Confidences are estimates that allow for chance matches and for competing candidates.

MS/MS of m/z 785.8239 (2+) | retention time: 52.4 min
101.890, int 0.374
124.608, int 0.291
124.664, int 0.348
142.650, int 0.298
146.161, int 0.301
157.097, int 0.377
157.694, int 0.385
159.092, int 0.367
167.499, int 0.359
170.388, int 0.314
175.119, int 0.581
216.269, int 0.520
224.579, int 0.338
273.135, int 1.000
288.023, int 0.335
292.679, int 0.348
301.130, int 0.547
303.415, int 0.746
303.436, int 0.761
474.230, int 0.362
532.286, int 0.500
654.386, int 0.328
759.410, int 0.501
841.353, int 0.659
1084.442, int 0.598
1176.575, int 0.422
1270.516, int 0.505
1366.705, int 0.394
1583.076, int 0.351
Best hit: NWGEGWGFM(diox)PSDR
Posterior probability: 0.40
Competing matches: none of these - 0.60
Measured neutral mass: 1569.633 Da
Peak identities: y1 = 175.119, y4 = 474.230, y7 = 841.353, y11 = 1270.516, b2 = 301.130, a2 = 273.135, imm(W) = 159.092

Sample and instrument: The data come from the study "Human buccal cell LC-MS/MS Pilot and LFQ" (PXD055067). The sample is from Homo sapiens. Sample details: material: buccal epithelial cells; clinical group: healthy control. The protease used was trypsin. Instrument and fragmentation method: Q Exactive HF-X, HCD.